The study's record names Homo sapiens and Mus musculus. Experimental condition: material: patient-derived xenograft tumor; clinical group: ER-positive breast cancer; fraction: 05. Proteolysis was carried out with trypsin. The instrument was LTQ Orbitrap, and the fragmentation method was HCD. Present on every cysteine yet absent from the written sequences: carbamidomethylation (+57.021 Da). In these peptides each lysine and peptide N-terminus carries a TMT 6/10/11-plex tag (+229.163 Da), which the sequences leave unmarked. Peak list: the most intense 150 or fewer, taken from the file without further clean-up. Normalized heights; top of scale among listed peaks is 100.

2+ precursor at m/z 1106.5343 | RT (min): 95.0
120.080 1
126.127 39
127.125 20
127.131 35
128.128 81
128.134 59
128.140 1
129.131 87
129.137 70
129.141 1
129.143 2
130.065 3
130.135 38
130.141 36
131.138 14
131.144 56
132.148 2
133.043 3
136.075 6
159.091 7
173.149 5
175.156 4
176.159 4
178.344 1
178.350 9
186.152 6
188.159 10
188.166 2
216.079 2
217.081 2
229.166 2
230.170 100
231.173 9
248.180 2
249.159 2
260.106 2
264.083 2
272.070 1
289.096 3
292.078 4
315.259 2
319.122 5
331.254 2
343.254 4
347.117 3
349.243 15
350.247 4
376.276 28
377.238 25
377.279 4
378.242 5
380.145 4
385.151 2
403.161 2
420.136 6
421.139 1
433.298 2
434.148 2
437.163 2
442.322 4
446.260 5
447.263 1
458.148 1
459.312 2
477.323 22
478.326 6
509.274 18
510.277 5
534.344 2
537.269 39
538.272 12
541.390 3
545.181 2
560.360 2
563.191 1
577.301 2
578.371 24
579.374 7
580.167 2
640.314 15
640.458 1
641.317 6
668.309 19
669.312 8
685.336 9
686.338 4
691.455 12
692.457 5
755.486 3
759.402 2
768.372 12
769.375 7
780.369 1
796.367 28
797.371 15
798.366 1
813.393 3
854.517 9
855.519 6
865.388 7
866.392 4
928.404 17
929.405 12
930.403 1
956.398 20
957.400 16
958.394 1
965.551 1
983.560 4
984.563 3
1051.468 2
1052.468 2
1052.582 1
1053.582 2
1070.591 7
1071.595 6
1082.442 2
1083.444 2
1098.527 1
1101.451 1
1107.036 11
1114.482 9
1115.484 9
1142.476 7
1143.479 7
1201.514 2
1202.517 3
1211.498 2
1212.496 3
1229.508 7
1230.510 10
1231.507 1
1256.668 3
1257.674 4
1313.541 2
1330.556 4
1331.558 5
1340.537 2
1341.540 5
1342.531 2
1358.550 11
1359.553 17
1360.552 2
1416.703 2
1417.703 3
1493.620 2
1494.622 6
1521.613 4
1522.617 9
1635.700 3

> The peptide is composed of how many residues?
Number of residues: 13.

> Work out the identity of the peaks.
y1 376.276
y2 477.323
y3 578.371
y4 691.455
y5 854.517
y6 983.560
y7 1070.591
y8 1256.668
y9 1416.703
b1 377.238
b2 537.269
b3 668.309
b4 796.367
b5 956.398
b6 1142.476
b7 1229.508
b8 1358.550
b9 1521.613
y2-H2O 459.312
y3-H2O 560.360
y6-H2O 965.551
y7-H2O 1052.582
b7-H2O 1211.498
b8-H2O 1340.537
a1 349.243
a2 509.274
a3 640.314
a4 768.372
a5 928.404
a6 1114.482
a7 1201.514
a8 1330.556
a9 1493.620
internal SE 217.081
internal MQ 260.106
internal CM-CO 264.083
internal QC 289.096
internal CM 292.078
internal CW-CO 319.122
internal CW 347.117
internal SEY 380.145
internal WSE-H2O 385.151
internal WSE 403.161
internal CMQ 420.136
internal CWS 434.148
internal CWSE 563.191
internal CMQC 580.167
immonium F 120.080
immonium C(cam) 133.043
immonium Y 136.075
immonium W 159.091
cleaved tag 230.170
reporter 126.127
reporter 127.125
reporter 127.131
reporter 128.128
reporter 128.134
reporter 128.140
reporter 129.131
reporter 129.137
reporter 129.141
reporter 129.143
reporter 130.135
reporter 130.141
reporter 131.138
reporter 131.144
reporter 13C 132.148
cleaved tag 13C 231.173
a1 13C 350.247
y1 13C 377.279
b1 13C 378.242
internal CMQ 13C 421.139
y2 13C 478.326
a2 13C 510.277
b2 13C 538.272
y3 13C 579.374
a3 13C 641.317
b3 13C 669.312
y4 13C 692.457
a4 13C 769.375
b4 13C 797.371
y5 13C 855.519
a5 13C 929.405
a5 13C2 930.403
b5 13C 957.400
y6 13C 984.563
y7 13C 1071.595
a6 13C 1115.484
b6 13C 1143.479
a7 13C 1202.517
b7-H2O 13C 1212.496
b7 13C 1230.510
b7 13C2 1231.507
y8 13C 1257.674
a8 13C 1331.558
b8 13C 1359.553
b8 13C2 1360.552
y9 13C 1417.703

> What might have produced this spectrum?
FCMQCWSEYLTTK [99%]